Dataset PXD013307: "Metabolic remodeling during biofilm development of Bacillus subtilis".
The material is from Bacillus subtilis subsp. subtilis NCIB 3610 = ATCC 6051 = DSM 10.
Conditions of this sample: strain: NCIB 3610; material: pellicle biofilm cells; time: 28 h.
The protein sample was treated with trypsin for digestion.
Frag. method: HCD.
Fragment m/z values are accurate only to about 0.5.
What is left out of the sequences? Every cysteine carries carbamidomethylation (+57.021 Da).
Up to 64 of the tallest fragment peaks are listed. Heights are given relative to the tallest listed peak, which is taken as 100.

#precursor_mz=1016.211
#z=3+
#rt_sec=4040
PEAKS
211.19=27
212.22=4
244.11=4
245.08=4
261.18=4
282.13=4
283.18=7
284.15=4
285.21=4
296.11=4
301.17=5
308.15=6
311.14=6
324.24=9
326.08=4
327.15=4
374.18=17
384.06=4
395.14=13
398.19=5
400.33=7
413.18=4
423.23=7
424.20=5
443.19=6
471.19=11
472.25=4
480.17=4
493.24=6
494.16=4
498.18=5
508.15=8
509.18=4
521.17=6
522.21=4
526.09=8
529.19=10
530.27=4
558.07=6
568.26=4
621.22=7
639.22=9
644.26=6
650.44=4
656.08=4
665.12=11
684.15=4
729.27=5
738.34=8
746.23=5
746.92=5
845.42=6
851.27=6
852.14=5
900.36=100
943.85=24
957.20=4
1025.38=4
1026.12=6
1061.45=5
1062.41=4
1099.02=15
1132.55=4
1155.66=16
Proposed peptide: EDAPLIVLFYSPPLYPAVSSKDDQLIR (prob. 98%)
Monoisotopic mass: 3045.6063 Da
Explained intensity: 47%
Taxon: Bacillus subtilis
Measured neutral mass: 3045.611 Da
Order not fixed by the main ion series: E1-D2, A3-P4, F9-S11, P12-L14, P16-V18, S19-D22, Q24-R27
Fragment annotation: y(4) 529.19 | y(5) 644.26 | y(9) 1061.45 | y(12)++ 665.12 | y(13)++ 746.23 | y(16)++ 900.36 | y(19)++ 1099.02 | b(2) 245.08 | b(4) 413.18 | b(5) 526.09 | b(6) 639.22 | b(7) 738.34 | b(4)-H2O 395.14 | b(5)-H2O 508.15 | b(6)-H2O 621.22 | b(17)++ or y(17)++ 943.85 | y(4) isotope 530.27 | y(9) isotope 1062.41